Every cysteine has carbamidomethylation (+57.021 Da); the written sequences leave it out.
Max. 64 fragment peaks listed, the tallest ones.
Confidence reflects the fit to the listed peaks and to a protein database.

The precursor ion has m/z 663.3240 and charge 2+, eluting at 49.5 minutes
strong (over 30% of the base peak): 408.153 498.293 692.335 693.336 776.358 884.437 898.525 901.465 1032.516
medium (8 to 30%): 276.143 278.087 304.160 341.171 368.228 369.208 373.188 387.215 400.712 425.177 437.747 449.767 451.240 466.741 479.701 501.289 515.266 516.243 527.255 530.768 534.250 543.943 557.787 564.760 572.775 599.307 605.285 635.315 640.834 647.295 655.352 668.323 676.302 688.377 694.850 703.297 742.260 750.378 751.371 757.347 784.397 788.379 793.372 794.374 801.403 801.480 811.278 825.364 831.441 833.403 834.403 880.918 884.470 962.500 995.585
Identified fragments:
- y3, 425.177
- y6, 692.335
- y7, 793.372
- y10^2+, 599.307
- b7, 788.379
- b8, 901.465
- b8^2+, 451.240
- b9, 1032.516
- y3-17, 408.153
- y7-17, 776.358
- b4-18, 515.266
- b4-17, 516.243
- b8-17, 884.437
- internal-TPGI, 369.208
- internal-IMQ, 373.188
- y7 iso1, 794.374
Match: QKFETPGIMQF
Certainty: good, 95%
Not ruled out: none
Molecular formula: C61H92N14O17S
Mass error: -11.4 ppm
Matched intensity: 31%
Neutral mass: 1324.633 Da
Order taken from the database: K2-E4, P6-G7, Q10-F11

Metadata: Recorded for this sample: organism: Macaca fascicularis; material: sperm. Proteolysis was carried out with trypsin. Data were collected on timsTOF Pro.